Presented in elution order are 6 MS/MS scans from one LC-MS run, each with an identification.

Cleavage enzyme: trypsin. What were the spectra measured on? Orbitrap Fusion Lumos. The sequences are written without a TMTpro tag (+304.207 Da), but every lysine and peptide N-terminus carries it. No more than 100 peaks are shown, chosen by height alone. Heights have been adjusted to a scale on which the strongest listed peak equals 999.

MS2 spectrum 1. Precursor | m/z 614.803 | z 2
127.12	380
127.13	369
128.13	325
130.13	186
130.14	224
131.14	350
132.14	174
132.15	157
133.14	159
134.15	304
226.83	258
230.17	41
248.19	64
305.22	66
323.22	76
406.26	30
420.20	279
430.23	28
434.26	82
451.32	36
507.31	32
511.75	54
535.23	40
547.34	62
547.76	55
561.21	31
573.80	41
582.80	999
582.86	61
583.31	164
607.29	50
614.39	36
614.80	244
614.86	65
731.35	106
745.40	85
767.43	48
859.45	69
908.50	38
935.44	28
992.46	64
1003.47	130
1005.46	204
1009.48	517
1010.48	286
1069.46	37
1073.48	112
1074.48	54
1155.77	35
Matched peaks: 582.80 is prec-CH4SO++ | 127.12 is reporter ion | 127.13 is reporter ion | 131.14 is reporter ion | 128.13 is reporter ion | 134.15 is reporter ion | 420.20 is y3 | 614.80 is prec++ | 130.14 is reporter ion | 130.13 is reporter ion | 132.14 is reporter ion | 583.31 is prec-CH4SO++ isotope | 133.14 is reporter ion | 132.15 is reporter ion | 731.35 is y6-CH4SO | 745.40 is b4-CH4SO | 434.26 is b1 | 859.45 is b5-CH4SO | 305.22 is intact tag | 547.34 is b2 | 535.23 is y4 | 406.26 is a1
Top hit: ELM(+15.99)DNMR - good, 90%

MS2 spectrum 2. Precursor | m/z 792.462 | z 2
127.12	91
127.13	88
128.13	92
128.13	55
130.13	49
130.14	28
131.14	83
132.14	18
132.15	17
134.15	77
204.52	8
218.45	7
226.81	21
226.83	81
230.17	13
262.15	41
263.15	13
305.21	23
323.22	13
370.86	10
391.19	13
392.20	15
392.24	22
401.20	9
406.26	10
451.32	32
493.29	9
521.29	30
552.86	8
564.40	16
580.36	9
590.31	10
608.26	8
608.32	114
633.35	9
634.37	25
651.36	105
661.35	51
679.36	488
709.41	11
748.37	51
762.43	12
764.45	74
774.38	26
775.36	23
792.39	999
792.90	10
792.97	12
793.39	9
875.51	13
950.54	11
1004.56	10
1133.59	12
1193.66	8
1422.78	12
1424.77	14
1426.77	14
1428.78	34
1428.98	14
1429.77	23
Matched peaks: 128.13 is reporter ion | 127.12 is reporter ion | 127.13 is reporter ion | 131.14 is reporter ion | 134.15 is reporter ion | 128.13 is reporter ion | 130.13 is reporter ion | 451.32 is y1 | 130.14 is reporter ion | 634.37 is b3 | 305.21 is intact tag | 132.14 is reporter ion | 132.15 is reporter ion | 875.51 is b5 | 762.43 is b4 | 1133.59 is b7 | 950.54 is y5 | 709.41 is y3 | 406.26 is b1 | 1004.56 is b6 | 580.36 is y2
Top hit: TLDQLEEK - good, 90%

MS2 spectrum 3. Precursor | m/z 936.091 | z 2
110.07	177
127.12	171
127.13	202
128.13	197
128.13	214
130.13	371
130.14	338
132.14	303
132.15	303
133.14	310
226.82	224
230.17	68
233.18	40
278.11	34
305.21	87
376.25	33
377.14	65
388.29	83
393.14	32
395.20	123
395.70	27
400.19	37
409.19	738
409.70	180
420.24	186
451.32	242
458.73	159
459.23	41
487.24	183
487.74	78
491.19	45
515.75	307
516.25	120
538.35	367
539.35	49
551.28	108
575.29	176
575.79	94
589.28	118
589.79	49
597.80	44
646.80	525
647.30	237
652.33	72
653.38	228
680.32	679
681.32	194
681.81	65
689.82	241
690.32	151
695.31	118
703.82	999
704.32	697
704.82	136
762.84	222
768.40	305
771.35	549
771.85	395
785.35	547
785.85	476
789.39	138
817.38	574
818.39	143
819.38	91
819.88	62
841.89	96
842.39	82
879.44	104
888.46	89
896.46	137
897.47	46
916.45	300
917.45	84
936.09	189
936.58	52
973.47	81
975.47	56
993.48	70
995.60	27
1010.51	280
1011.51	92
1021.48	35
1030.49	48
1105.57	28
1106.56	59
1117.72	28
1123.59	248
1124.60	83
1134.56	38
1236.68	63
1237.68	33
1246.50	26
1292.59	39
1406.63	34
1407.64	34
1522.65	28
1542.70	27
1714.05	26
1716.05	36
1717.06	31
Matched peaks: 130.13 is reporter ion | 130.14 is reporter ion | 133.14 is reporter ion | 132.14 is reporter ion | 132.15 is reporter ion | 451.32 is y1 | 128.13 is reporter ion | 127.13 is reporter ion | 128.13 is reporter ion | 936.09 is prec++ | 110.07 is imm(H) | 127.12 is reporter ion | 305.21 is intact tag | 376.25 is b1 | 1117.72 is y9 | 995.60 is b7
Top hit: AIQHGLAIAAGIK - good, 90%

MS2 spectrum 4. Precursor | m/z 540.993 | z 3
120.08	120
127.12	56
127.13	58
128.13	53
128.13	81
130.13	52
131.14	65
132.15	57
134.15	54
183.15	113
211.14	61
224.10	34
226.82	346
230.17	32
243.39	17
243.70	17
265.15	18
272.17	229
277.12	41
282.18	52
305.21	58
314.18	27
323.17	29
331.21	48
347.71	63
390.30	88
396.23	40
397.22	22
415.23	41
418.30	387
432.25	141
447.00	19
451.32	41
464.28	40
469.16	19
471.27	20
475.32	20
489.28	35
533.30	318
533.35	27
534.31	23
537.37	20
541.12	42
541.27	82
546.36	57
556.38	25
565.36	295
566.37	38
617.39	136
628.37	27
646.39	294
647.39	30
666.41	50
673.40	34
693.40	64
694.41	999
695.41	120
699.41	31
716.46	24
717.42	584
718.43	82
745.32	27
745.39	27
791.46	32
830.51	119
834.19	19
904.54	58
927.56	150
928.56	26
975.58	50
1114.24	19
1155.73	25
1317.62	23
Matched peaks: 694.41 is b3 | 717.42 is y7 | 418.30 is b1 | 533.30 is y5 | 565.36 is b2 | 646.39 is y6 | 927.56 is y9 | 432.25 is y4 | 120.08 is imm(F) | 695.41 is b3 isotope | 830.51 is y8 | 183.15 is internal PL-CO | 390.30 is a1 | 718.43 is y7 isotope | 128.13 is reporter ion | 131.14 is reporter ion | 211.14 is internal PL | 904.54 is b5 | 127.13 is reporter ion | 305.21 is intact tag | 132.15 is reporter ion | 127.12 is reporter ion | 134.15 is reporter ion | 128.13 is reporter ion | 282.18 is internal PLA | 130.13 is reporter ion | 975.58 is b6 | 666.41 is a3 | 331.21 is y3 | 277.12 is internal FE | 415.23 is y4-NH3 | 464.28 is y9++ | 566.37 is b2 isotope | 791.46 is b4 | 699.41 is y7-H2O | 647.39 is y6 isotope | 628.37 is y6-H2O | 314.18 is y3-NH3 | 928.56 is y9 isotope | 534.31 is y5 isotope | 537.37 is a2
Top hit: IFEPLALTTGVR - firm, 99%

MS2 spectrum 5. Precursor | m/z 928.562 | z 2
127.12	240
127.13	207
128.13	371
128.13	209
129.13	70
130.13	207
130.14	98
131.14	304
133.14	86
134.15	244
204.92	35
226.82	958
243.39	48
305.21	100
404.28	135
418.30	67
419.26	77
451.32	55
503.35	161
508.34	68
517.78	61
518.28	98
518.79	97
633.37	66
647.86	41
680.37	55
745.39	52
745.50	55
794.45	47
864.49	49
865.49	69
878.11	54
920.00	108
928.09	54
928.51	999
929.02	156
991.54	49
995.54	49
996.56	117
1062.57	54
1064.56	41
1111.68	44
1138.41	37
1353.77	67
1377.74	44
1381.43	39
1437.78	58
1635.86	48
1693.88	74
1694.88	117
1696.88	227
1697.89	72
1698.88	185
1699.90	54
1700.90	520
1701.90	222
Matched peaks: 128.13 is reporter ion | 131.14 is reporter ion | 134.15 is reporter ion | 127.12 is reporter ion | 128.13 is reporter ion | 127.13 is reporter ion | 130.13 is reporter ion | 503.35 is b2 | 404.28 is b1 | 996.56 is y6 | 305.21 is intact tag | 130.14 is reporter ion | 133.14 is reporter ion | 129.13 is reporter ion | 508.34 is y2 | 1353.77 is y9 | 451.32 is y1
Top hit: VVPLFPIYDGK - good, 90%

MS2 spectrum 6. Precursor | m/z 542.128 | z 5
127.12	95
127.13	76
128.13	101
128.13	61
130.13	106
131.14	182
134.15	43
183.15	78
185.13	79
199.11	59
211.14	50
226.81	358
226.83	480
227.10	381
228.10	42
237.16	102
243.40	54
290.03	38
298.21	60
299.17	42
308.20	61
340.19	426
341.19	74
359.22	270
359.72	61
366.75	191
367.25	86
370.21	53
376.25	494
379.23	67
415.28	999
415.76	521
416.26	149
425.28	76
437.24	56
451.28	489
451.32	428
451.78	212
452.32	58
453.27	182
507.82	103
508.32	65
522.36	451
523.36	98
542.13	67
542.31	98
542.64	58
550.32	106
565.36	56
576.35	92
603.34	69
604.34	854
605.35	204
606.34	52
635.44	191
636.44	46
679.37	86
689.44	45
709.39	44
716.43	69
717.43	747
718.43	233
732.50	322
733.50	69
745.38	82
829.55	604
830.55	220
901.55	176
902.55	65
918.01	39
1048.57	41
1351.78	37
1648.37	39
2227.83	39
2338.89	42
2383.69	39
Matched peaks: 415.28 is y5++ | 604.34 is b3 | 717.43 is b4 | 829.55 is y5 | 376.25 is b1 | 522.36 is y2 | 451.32 is y1 | 340.19 is internal PEI | 227.10 is internal PE | 732.50 is y4 | 718.43 is b4 isotope | 830.55 is y5 isotope | 605.35 is b3 isotope | 635.44 is y3 | 366.75 is y4++ | 453.27 is internal PEIL | 131.14 is reporter ion | 901.55 is b6 | 130.13 is reporter ion | 550.32 is internal PEILP | 128.13 is reporter ion | 523.36 is y2 isotope | 127.12 is reporter ion | 576.35 is a3 | 679.37 is internal PEPEIL | 367.25 is y4++ isotope | 185.13 is internal LA | 183.15 is internal LP-CO | 127.13 is reporter ion | 341.19 is internal PEI isotope | 733.50 is y4 isotope | 379.23 is internal PPLA | 542.13 is prec^5 | 902.55 is b6 isotope | 128.13 is reporter ion | 308.20 is internal LPP | 298.21 is internal ILA | 199.11 is internal PE-CO | 452.32 is y1 isotope | 370.21 is internal ALAN | 211.14 is internal LP | 636.44 is y3 isotope | 689.44 is a4 | 134.15 is reporter ion | 228.10 is internal PE isotope | 299.17 is internal LAN
Top hit: APMILALANPEPEILPPLAK - good, 90%